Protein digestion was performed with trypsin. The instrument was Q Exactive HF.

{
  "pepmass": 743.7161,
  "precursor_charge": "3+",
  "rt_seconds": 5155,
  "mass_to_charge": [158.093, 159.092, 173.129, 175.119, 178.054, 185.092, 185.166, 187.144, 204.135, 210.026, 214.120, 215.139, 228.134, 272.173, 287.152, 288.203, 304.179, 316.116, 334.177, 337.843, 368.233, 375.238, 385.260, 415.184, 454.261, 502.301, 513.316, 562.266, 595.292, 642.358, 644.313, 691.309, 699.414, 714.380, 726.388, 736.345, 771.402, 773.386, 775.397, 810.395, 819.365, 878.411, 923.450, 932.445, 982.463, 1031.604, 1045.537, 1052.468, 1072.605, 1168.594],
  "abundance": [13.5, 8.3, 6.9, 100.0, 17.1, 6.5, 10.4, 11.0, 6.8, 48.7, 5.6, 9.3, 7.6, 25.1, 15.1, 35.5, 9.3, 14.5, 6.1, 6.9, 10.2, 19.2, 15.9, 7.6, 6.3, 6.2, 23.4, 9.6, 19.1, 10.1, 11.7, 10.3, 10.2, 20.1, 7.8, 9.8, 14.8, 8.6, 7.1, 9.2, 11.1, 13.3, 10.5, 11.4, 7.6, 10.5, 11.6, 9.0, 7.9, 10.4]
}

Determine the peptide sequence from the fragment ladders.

In neutral form, the 3+ precursor at m/z 743.7161 has a mass of 2228.126 Da.

The y series is read from the C-terminus and starts from water plus a proton (19.018):
y1 175.119: +156.101 = R
y2 288.203: +113.084 = L/I
y3 385.260: +97.057 = P
y4 513.316: +128.056 = Q
y5 642.358: +129.042 = E
y6 771.402: +129.044 = E
From the last y ion to the whole peptide (MH+): 1457.73 = an unassigned stretch

Stepping through the b ions from the N-terminus, beginning from a proton (1.007):
b2 304.179: +303.172 = a gap, perhaps F + R
b4 562.266: +258.087 = a mass that would fit E + E
b5 691.309: +129.043 = E
b6 819.365: +128.056 = Q
b7 932.445: +113.080 = L/I
b8 1045.537: +113.092 = L/I

The complement of y 771.402 lies 413.20 from b 1045.537: an unassigned stretch

The steps fix [303.172 Da][258.087 Da]EQLL[413.20 Da]EEQPLR, where a mass stands for residues that they leave open. L = Leu or Ile.

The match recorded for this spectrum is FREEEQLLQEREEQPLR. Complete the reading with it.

303.172 Da is FR, whose residues add up to 303.170.
258.087 Da is EE, whose residues add up to 258.085.
413.20 Da is QER, whose residues add up to 413.202.
Peptide mass: 2228.119 Da (calculated).

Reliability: 99%
Interpreted peaks:
175.119,y1
288.203,y2
385.260,y3
513.316,y4
642.358,y5
771.402,y6
304.179,b2
562.266,b4
691.309,b5
819.365,b6
932.445,b7
1045.537,b8
158.093,y1-NH3
368.233,y3-NH3
287.152,b2-NH3